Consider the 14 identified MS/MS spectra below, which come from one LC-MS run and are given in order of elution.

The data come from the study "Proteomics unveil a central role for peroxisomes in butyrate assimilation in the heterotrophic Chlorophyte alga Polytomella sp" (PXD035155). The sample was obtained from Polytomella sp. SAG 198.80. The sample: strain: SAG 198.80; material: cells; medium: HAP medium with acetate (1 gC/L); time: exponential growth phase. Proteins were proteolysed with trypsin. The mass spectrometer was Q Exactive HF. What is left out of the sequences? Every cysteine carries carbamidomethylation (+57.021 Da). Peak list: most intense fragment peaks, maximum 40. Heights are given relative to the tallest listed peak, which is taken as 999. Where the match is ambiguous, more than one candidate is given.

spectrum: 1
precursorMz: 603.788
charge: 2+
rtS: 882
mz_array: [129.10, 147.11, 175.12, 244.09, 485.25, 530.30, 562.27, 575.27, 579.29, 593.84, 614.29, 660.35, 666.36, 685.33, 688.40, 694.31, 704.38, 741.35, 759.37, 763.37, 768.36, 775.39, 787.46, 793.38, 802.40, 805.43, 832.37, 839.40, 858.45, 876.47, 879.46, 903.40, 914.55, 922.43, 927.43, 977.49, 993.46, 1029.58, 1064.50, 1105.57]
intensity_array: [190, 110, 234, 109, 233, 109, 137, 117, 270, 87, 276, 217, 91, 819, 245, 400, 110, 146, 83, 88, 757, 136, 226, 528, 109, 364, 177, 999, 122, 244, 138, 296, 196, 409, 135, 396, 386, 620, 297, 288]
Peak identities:
m/z 175.12: y1
m/z 579.29: y4
m/z 694.31: y5
m/z 793.38: y6
m/z 922.43: y7
m/z 993.46: y8
m/z 1064.50: y9
Matches:
1) AAAAEVDEFQR 99%

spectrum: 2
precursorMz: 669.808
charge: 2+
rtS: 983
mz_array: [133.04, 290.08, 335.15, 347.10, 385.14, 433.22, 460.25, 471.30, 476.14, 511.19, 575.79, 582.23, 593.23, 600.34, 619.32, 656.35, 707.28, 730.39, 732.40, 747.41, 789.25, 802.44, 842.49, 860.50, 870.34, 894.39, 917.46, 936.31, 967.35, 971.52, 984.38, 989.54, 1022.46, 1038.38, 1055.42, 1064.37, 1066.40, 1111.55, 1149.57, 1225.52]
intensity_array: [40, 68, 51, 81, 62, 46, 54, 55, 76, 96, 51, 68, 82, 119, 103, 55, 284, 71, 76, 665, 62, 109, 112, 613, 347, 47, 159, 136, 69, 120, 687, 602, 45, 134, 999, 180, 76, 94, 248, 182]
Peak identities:
m/z 335.15: y2
m/z 593.23: y4
m/z 707.28: y5
m/z 870.34: y6
m/z 984.38: y7
m/z 1055.42: y8
m/z 1225.52: y10
m/z 967.35: y7-NH3
m/z 1038.38: y8-NH3
m/z 133.04: imm C(cam)
Matches:
1) LGIANYNEECR 99%

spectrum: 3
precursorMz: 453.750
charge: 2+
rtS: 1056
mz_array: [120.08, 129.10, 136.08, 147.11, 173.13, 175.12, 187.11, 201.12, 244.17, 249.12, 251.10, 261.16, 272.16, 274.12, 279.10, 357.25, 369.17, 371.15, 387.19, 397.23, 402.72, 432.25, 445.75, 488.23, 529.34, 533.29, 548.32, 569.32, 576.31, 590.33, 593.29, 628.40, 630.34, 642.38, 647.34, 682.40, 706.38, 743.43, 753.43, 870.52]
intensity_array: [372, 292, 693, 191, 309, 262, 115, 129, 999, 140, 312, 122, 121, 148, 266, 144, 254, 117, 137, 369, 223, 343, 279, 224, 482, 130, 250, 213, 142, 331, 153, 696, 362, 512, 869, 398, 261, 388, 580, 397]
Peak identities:
m/z 147.11: y1
m/z 244.17: y2
m/z 357.25: y3
m/z 529.34: y5
m/z 628.40: y6
m/z 743.43: y7
m/z 279.10: b2
m/z 129.10: y1-H2O
m/z 251.10: a2
m/z 272.16: internal VAT
m/z 387.19: internal DVAT
m/z 136.08: imm Y
Matches:
1) YDVATLPK 99%

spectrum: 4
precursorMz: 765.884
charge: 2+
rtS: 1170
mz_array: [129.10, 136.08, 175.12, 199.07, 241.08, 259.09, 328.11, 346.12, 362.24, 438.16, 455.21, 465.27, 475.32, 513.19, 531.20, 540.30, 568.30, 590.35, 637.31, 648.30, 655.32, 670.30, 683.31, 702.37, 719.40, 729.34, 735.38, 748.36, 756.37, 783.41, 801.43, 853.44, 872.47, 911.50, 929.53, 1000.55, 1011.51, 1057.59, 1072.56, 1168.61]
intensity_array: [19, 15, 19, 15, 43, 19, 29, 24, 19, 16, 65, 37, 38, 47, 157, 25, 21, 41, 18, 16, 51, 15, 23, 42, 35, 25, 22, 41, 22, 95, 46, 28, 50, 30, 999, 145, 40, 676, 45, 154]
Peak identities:
m/z 362.24: y3
m/z 475.32: y4
m/z 590.35: y5
m/z 719.40: y6
m/z 929.53: y8
m/z 465.27: y8++
m/z 1000.55: y9
m/z 1057.59: y10
m/z 259.09: b2
m/z 346.12: b3
m/z 531.20: b5
m/z 129.10: y1-H2O
m/z 702.37: y6-NH3
m/z 911.50: y8-H2O
m/z 1168.61: y11-NH3
m/z 241.08: b2-H2O
m/z 328.11: b3-H2O
m/z 513.19: b5-H2O
m/z 455.21: internal PLED
m/z 568.30: internal PLEDL
Matches:
1) [+42.0106]-SESQGAPLEDLSKK 99%

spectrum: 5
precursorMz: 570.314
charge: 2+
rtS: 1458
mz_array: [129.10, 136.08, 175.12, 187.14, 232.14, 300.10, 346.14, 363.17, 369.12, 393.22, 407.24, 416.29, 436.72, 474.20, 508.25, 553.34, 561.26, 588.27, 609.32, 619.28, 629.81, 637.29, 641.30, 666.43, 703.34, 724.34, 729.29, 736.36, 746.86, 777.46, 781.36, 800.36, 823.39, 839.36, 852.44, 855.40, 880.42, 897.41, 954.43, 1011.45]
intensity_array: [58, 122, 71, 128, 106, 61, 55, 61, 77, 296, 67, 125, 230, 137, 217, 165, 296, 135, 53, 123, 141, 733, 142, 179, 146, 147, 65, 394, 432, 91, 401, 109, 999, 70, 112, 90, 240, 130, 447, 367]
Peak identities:
m/z 416.29: y4
m/z 553.34: y5
m/z 666.43: y6
m/z 346.14: b3
m/z 474.20: b4
m/z 724.34: b6
m/z 781.36: b7
m/z 880.42: b8
m/z 129.10: y1-H2O
m/z 777.46: y7-NH3
m/z 852.44: a8
m/z 363.17: internal AYQ
m/z 407.24: internal LHGV
m/z 136.08: imm Y
Matches:
1) [-17.0265]-QAYQLHGVLK 99%
Probably mixed in: QGMSVEDAFR [z=2] - y1 175.12, y3 393.22, y4 508.25, y5 637.29, y6 736.36, y7 823.39, y8 954.43, y9 1011.45

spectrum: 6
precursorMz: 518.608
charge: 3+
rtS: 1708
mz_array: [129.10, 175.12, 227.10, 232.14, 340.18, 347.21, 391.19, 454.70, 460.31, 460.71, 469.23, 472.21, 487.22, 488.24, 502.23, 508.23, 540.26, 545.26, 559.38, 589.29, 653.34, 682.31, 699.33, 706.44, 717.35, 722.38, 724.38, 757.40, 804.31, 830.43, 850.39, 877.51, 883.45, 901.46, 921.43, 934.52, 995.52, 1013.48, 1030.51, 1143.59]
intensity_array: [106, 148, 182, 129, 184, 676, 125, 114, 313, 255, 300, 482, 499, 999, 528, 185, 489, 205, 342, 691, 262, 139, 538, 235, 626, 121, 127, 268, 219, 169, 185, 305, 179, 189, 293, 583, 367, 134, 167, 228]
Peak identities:
m/z 175.12: y1
m/z 391.19: y3
m/z 488.24: y4
m/z 589.29: y5
m/z 717.35: y6
m/z 830.43: y7
m/z 901.46: y8
m/z 1030.51: y9
m/z 1143.59: y10
m/z 653.34: b6
m/z 724.38: b7
m/z 699.33: y6-H2O
m/z 883.45: y8-H2O
m/z 1013.48: y9-NH3
m/z 340.18: internal PEL
m/z 469.23: internal PELE
m/z 540.26: internal PELEA
Matches:
1) IAPELEALQTPSER 99%

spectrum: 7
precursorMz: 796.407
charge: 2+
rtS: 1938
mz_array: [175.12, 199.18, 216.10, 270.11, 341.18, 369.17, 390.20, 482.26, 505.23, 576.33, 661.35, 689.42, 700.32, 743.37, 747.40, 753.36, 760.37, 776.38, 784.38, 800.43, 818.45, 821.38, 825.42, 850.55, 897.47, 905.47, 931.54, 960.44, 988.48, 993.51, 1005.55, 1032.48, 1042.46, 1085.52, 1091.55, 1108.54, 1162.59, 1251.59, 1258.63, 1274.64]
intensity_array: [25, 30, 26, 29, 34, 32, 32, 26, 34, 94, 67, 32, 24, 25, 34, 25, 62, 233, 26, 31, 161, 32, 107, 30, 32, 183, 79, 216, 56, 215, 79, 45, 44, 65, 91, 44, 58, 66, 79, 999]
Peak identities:
m/z 576.33: y5
m/z 689.42: y6
m/z 818.45: y7
m/z 931.54: y8
m/z 1091.55: y9
m/z 1251.59: y10
m/z 800.43: y7-H2O
m/z 1085.52: b9-H2O
m/z 199.18: a2
Matches:
1) ILNCCLELSTLQK 90%

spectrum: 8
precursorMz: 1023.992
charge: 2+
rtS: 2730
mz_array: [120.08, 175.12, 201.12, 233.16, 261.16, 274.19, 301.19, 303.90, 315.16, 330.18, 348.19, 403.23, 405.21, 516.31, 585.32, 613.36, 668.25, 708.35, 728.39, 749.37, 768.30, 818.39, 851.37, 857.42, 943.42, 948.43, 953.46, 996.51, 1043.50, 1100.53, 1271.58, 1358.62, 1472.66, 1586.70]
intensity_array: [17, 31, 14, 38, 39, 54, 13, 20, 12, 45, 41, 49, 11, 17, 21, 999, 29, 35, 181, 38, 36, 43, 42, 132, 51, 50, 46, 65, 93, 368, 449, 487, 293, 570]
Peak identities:
m/z 175.12: y1
m/z 274.19: y2
m/z 403.23: y3
m/z 516.31: y4
m/z 613.36: y5
m/z 728.39: y6
m/z 857.42: y7
m/z 1043.50: y8
m/z 1100.53: y9
m/z 1271.58: y11
m/z 1358.62: y12
m/z 1472.66: y13
m/z 1586.70: y14
m/z 261.16: b2
m/z 348.19: b3
m/z 330.18: b3-H2O
m/z 233.16: a2
m/z 201.12: internal LS
m/z 315.16: internal SLN
m/z 120.08: imm F
Matches:
1) FLSLNNSGNGWEDPIEVR 99%

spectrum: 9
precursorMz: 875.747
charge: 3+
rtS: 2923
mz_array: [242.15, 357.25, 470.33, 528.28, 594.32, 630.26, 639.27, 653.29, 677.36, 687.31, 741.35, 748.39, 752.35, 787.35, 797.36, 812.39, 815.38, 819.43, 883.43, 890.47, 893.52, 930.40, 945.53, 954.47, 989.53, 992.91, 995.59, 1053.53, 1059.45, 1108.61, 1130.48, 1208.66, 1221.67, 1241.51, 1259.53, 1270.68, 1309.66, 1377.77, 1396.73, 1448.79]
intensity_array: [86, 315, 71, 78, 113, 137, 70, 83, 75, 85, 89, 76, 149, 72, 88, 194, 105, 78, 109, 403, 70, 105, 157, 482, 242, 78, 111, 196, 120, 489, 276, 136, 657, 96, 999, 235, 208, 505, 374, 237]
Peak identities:
m/z 594.32: y6
m/z 741.35: y7
m/z 812.39: y8
m/z 883.43: y9
m/z 954.47: y10
m/z 1053.53: y11
m/z 748.39: y15++
m/z 815.38: b7
m/z 930.40: b8
m/z 1059.45: b9
m/z 1130.48: b10
m/z 1259.53: b11
m/z 630.26: b11++
m/z 677.36: y7-CH4SO
m/z 890.47: y10-CH4SO
m/z 989.53: y11-CH4SO
m/z 797.36: b7-H2O
m/z 1241.51: b11-H2O
m/z 242.15: internal AVA
Matches:
1) EDAKEEIDEAEIEAVAAAM[+15.9949]GYGAVK 90%
Probably mixed in: TAQAGVIYFNDVIPLK [z=2] - y3 357.25, y4 470.33, b6 528.28, y9 1108.61, y12 1377.77

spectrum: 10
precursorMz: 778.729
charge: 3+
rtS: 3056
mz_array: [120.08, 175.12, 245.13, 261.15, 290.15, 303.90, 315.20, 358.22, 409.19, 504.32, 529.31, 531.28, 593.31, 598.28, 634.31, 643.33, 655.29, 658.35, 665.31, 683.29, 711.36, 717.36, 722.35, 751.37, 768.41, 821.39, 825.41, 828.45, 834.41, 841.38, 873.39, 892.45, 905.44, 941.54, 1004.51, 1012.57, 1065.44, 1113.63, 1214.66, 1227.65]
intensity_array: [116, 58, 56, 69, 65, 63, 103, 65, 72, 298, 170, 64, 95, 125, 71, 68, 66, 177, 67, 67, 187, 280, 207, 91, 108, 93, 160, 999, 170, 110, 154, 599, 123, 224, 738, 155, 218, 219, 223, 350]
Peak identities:
m/z 175.12: y1
m/z 409.19: y3
m/z 593.31: y5
m/z 722.35: y6
m/z 892.45: y8
m/z 873.39: b8
m/z 529.31: y5-CH4SO
m/z 658.35: y6-CH4SO
m/z 828.45: y8-CH4SO
m/z 941.54: y9-CH4SO
m/z 1012.57: y10-CH4SO
m/z 120.08: imm F
Matches:
1) AFSQDPQVAVNTALGLEALSM[+15.9949]R 90%

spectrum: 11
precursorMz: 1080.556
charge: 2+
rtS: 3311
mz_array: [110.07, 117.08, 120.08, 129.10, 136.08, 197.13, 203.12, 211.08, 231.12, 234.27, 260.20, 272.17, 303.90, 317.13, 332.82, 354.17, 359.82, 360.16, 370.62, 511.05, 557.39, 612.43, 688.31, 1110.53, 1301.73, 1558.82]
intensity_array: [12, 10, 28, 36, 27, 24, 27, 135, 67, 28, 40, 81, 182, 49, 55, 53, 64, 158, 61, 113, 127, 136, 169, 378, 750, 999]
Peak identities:
m/z 260.20: y2
m/z 557.39: y5
m/z 1301.73: y13
m/z 1558.82: y16
m/z 231.12: b2
m/z 360.16: b3
m/z 129.10: y1-H2O
m/z 203.12: a2
Matches:
1) VMELEGAEGTGTLEADLALLK 90%

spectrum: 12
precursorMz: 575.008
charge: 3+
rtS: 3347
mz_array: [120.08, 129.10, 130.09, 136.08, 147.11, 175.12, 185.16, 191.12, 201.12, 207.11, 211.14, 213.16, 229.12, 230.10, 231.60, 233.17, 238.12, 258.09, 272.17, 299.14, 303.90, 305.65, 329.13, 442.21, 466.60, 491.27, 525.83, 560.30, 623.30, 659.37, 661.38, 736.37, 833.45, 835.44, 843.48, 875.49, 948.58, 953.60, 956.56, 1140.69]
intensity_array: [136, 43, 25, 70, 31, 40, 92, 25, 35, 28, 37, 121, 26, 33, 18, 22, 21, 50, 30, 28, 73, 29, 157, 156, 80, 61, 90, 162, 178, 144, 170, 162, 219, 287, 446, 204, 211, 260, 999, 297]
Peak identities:
m/z 175.12: y1
m/z 272.17: y2
m/z 560.30: y4
m/z 659.37: y5
m/z 843.48: y7
m/z 956.56: y8
m/z 1140.69: y10
m/z 466.60: y12+++
m/z 213.16: b2
m/z 185.16: a2
m/z 211.14: internal IP
m/z 230.10: internal PC-CO
m/z 258.09: internal PC
m/z 329.13: internal PCA
m/z 442.21: internal IPCA
Matches:
1) VLIPCAILAIVCKPR 99%

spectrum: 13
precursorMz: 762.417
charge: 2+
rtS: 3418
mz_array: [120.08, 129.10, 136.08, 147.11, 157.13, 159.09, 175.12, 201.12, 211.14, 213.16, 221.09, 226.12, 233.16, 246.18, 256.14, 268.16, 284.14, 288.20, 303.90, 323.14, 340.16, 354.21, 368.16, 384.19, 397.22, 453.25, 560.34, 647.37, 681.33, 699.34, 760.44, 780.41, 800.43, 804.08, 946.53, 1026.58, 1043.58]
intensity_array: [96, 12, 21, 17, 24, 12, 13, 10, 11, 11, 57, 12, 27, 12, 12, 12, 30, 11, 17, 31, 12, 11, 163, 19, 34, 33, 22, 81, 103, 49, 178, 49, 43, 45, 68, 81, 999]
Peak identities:
m/z 147.11: y1
m/z 246.18: y2
m/z 560.34: y5
m/z 647.37: y6
m/z 946.53: y8
m/z 1043.58: y9
m/z 221.09: b2
m/z 368.16: b3
m/z 129.10: y1-H2O
m/z 1026.58: y9-NH3
m/z 340.16: a3
m/z 201.12: internal LS
m/z 211.14: internal IP
m/z 256.14: internal PW-CO
m/z 284.14: internal PW
m/z 397.22: internal IPW
m/z 699.34: internal PWLSNT
m/z 120.08: imm F
m/z 136.08: imm Y
m/z 159.09: imm W
Matches:
1) YGFIPWLSNTVVK 99%

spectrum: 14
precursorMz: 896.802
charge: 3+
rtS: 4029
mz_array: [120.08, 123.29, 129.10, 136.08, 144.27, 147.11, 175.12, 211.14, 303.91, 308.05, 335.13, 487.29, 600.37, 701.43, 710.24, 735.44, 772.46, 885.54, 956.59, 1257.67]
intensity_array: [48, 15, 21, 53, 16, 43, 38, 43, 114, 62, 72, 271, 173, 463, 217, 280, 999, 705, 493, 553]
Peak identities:
m/z 175.12: y1
m/z 487.29: y4
m/z 600.37: y5
m/z 701.43: y6
m/z 772.46: y7
m/z 885.54: y8
m/z 956.59: y9
m/z 335.13: b3
m/z 211.14: internal PL
m/z 136.08: imm Y
Matches:
1) GNYPLLIM[+15.9949]AEDIEQEALATLVVNR 90%